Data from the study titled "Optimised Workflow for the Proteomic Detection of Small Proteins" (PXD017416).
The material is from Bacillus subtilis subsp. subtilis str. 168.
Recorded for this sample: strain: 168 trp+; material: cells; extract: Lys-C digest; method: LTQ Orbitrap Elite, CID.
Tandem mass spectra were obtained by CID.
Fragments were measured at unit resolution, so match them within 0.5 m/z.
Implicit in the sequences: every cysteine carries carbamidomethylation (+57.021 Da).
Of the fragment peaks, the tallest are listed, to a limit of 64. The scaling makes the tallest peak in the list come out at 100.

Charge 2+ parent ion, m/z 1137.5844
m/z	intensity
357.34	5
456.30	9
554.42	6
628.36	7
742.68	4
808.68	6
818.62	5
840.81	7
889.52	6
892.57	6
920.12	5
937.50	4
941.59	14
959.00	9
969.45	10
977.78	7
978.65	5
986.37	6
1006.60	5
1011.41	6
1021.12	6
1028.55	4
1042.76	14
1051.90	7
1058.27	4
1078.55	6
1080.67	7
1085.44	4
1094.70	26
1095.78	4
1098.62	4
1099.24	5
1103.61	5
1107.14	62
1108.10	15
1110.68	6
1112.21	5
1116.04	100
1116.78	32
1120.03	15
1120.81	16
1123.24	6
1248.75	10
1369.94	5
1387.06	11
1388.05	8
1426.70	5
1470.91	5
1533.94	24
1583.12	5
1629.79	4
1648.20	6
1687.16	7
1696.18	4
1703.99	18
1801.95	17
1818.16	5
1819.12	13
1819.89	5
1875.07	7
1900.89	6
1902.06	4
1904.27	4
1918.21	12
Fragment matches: 357.34 (y3 +PLK), 456.30 (y4 +V), 1533.94 (y14), 959.00 (y18++), 1051.90 (y20++ +GE), 628.36 (b6), 1819.12 (b17), 1918.21 (b18 +V), 1042.76 (y20-H2O++), 1470.91 (b14-NH3), 1801.95 (b17-NH3), 1900.89 (b18-NH3), 1387.06 (y13 or b13), 1703.99 (b16 or y16), 1902.06 (b18-NH3 iso1)
Best candidate: [Carbamyl]-EGEIVGIFPSGTRTSEDVPLK [very low, 35%]; something else [moderate, 65%]
Precursor neutral mass: 2273.154 Da